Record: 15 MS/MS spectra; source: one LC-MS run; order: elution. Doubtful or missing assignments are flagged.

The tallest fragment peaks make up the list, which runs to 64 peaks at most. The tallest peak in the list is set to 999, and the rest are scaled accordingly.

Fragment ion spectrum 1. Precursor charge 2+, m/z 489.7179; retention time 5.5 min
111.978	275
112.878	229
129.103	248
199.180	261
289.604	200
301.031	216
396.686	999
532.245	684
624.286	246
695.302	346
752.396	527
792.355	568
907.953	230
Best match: ADPYDNQR
Match confidence: high, 90%
Mods: none; Chemical formula: C40H59N13O16; Cleavages seen: 3 of 7; Order not shown by the fragments: A1-D2, D5-R8
Annotated peaks: 532.25: y4; 695.30: y5; 792.36: y6; 396.69: y6(2+)

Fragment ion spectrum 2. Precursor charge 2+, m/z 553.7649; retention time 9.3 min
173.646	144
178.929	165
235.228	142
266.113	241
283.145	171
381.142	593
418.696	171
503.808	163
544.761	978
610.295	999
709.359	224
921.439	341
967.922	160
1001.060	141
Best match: QGPDVGSQYR
Match confidence: high, 90%
Mods: none; Chemical formula: C46H71N15O17; Cleavages seen: 4 of 9; Order not shown by the fragments: Q1-G2, G6-R10
Annotated peaks: 610.30: y5; 709.36: y6; 921.44: y8; 283.15: b3; 266.11: b3-17; 381.14: b4-17; 544.76: parent-18(2+)

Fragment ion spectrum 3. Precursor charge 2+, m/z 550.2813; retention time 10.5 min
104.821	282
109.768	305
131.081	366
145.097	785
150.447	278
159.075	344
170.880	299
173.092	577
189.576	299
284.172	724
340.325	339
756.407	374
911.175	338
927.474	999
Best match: ATGNMDIIHK
Match confidence: high, 90%
Mods: none; Chemical formula: C46H78N14O15S; Cleavages seen: 3 of 9; Order not shown by the fragments: A1-T2, G3-N4, M5-I8, H9-K10
Annotated peaks: 284.17: y2; 756.41: y6; 927.47: y8; 173.09: b2; 145.10: a2; 131.08: int TG-28; 159.08: int TG

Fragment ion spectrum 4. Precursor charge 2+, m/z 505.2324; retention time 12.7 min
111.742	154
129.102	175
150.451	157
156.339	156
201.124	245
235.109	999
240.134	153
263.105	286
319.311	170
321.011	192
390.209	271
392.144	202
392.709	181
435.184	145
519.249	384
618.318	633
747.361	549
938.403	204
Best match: DFEVETNR
Match confidence: very high, 99%
Mods: none; Chemical formula: C42H64N12O17; Cleavages seen: 4 of 7; Order not shown by the fragments: D1-F2, T6-R8
Annotated peaks: 390.21: y3; 519.25: y4; 618.32: y5; 747.36: y6; 263.11: b2; 392.14: b3; 235.11: a2

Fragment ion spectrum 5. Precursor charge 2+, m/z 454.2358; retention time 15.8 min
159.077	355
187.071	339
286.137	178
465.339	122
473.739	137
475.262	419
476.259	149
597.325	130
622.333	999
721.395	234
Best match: DAVFNVSR
Match confidence: high, 90%
Mods: none; Chemical formula: C39H62N12O13; Cleavages seen: 3 of 7; Order not shown by the fragments: D1-A2, N5-R8
Annotated peaks: 475.26: y4; 622.33: y5; 721.40: y6; 187.07: b2; 286.14: b3; 159.08: a2

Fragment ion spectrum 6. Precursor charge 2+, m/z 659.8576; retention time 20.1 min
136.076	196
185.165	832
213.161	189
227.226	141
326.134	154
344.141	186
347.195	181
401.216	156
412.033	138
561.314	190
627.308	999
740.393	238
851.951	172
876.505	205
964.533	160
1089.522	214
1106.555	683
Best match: VIDDTTITIAEK
Match confidence: high, 90%
Mods: none; Chemical formula: C57H99N13O22; Cleavages seen: 4 of 11; Order not shown by the fragments: V1-I2, T5-I7, T8-I9, A10-K12
Annotated peaks: 347.20: y3; 561.31: y5; 876.51: y8; 1106.56: y10; 213.16: b2; 1089.52: y10-17; 627.31: b6-18; 740.39: b7-18; 185.17: a2

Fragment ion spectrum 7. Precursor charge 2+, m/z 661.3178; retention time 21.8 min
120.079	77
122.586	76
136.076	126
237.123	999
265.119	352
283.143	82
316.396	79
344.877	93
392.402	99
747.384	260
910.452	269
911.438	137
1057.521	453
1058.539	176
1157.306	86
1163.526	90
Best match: TYFYTDEGVVK
Match confidence: high, 90%
Mods: none; Chemical formula: C62H88N12O20; Cleavages seen: 3 of 10; Order not shown by the fragments: T1-Y2, T5-K11
Annotated peaks: 747.38: y7; 910.45: y8; 1057.52: y9; 265.12: b2; 237.12: a2; 120.08: F immonium; 136.08: Y immonium

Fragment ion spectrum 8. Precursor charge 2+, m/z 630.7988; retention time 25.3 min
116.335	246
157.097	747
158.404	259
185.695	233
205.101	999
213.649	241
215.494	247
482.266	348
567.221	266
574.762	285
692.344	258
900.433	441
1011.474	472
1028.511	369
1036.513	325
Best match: TMQDFGVTSFK
Match confidence: high, 90%
Mods: none; Chemical formula: C56H85N13O18S; Cleavages seen: 3 of 10; Order not shown by the fragments: T1-M2, D4-V7, T8-K11
Annotated peaks: 482.27: y4; 900.43: y8; 1028.51: y9; 1011.47: y9-17; 205.10: a2; 157.10: int GV

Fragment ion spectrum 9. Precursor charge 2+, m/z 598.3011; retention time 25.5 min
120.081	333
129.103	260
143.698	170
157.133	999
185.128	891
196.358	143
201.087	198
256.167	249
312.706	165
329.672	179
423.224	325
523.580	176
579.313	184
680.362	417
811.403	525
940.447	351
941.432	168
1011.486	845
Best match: ALAEMTGVFEK
Match confidence: high, 90%
Mods: none; Chemical formula: C53H86N12O17S; Cleavages seen: 6 of 10; Order not shown by the fragments: A1-L2, G7-V8, F9-K11
Annotated peaks: 423.22: y3; 579.31: y5; 680.36: y6; 811.40: y7; 940.45: y8; 1011.49: y9; 185.13: b2; 256.17: b3; 129.10: y1-18; 157.13: a2; 201.09: int AE; 120.08: F immonium

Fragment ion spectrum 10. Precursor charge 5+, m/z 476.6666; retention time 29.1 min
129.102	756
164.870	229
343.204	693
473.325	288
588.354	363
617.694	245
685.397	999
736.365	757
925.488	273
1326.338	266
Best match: LLHDEGAILKVYDINPDAVKR
Match confidence: low, 60%
Competing matches: anything else (low, 40%)
Annotated peaks: 473.33: y4; 588.35: y5; 685.40: y6; 343.20: y6(2+); 736.37: b7

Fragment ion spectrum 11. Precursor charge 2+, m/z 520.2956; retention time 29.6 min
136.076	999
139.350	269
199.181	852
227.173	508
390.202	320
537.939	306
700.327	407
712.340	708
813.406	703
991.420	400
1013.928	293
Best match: ILLFYDAGK
Match confidence: high, 90%
Mods: none; Chemical formula: C51H78N10O13; Cleavages seen: 3 of 8; Order not shown by the fragments: F4-Y5, D6-K9
Annotated peaks: 390.20: y4; 700.33: y6; 813.41: y7; 227.17: b2; 199.18: a2; 136.08: Y immonium

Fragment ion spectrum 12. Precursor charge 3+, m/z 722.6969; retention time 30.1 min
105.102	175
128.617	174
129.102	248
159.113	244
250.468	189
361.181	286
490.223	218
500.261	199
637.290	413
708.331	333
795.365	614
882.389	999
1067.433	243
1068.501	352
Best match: IKVTEIDCPVSVSSAFEGER
Match confidence: high, 90%
Mods: none; Chemical formula: C93H152N24O33S; Cleavages seen: 8 of 19; Order not shown by the fragments: I1-P9, S11-V12, G18-R20
Annotated peaks: 361.18: y3; 490.22: y4; 637.29: y5; 708.33: y6; 795.37: y7; 882.39: y8; 1068.50: y10; 500.26: b9(2+)

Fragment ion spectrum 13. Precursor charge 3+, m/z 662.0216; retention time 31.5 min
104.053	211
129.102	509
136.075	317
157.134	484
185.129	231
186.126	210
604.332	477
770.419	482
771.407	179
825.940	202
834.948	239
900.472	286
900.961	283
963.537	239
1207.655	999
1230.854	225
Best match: ALMEFGKPFGTQNFLKR
Match confidence: high, 90%
Mods: none; Chemical formula: C92H142N24O23S; Cleavages seen: 5 of 16; Order not shown by the fragments: A1-L2, F5-K7, P8-F9, G10-R17
Annotated peaks: 963.54: y8; 1207.66: y10; 604.33: y10(2+); 770.42: y13(2+); 834.95: y14(2+); 900.47: y15(2+); 185.13: b2; 825.94: y14-18(2+); 157.13: a2; 186.13: int GK; 104.05: M immonium

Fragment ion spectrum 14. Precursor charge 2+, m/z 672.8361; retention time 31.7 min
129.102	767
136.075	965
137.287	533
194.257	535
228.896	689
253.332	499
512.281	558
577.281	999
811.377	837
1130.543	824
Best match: LTYGVSFPMMAK
Match confidence: high, 90%
Mods: none; Chemical formula: C62H97N13O16S2; Cleavages seen: 3 of 11; Order not shown by the fragments: L1-T2, Y3-V5, S6-F7, P8-K12
Annotated peaks: 577.28: y5; 811.38: y7; 1130.54: y10; 129.10: y1-18; 136.08: Y immonium

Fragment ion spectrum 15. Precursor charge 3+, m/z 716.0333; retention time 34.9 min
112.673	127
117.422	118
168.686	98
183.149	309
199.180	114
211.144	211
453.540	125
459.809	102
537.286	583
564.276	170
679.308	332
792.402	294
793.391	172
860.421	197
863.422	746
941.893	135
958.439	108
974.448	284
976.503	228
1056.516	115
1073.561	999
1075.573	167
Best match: LLQENFDNVPLALDTANMK
Match confidence: high, 90%
Mods: none; Chemical formula: C94H152N24O31S; Cleavages seen: 8 of 18; Order not shown by the fragments: L1-D7, T15-K19
Annotated peaks: 564.28: y5; 679.31: y6; 792.40: y7; 863.42: y8; 976.50: y9; 1073.56: y10; 537.29: y10(2+); 860.42: b7; 974.45: b8; 1056.52: b9-17; 199.18: a2; 183.15: int PL-28; 211.14: int PL

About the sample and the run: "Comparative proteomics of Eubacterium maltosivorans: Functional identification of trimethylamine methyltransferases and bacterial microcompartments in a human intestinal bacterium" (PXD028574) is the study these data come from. Sample organism: Eubacterium maltosivorans. Eubacterium maltosivorans, a human gut bacterium, was grown on different quaternary amines (carnitine, choline, betaine) and a further condition to identify proteins such as trimethylamine methyltransferases and bacterial microcompartment proteins involved in their degradation. Each condition was done in two biological replicates and analysed by shotgun proteomics. The sample: material: cells; medium: basal medium with 2.5 g/L peptone and 2.5 g/L yeast extract; treatment: carnitine; dose: 20 mM; time: late exponential phase. Protein digestion was performed with trypsin. Spectra were recorded on Orbitrap Exploris 480 using HCD fragmentation.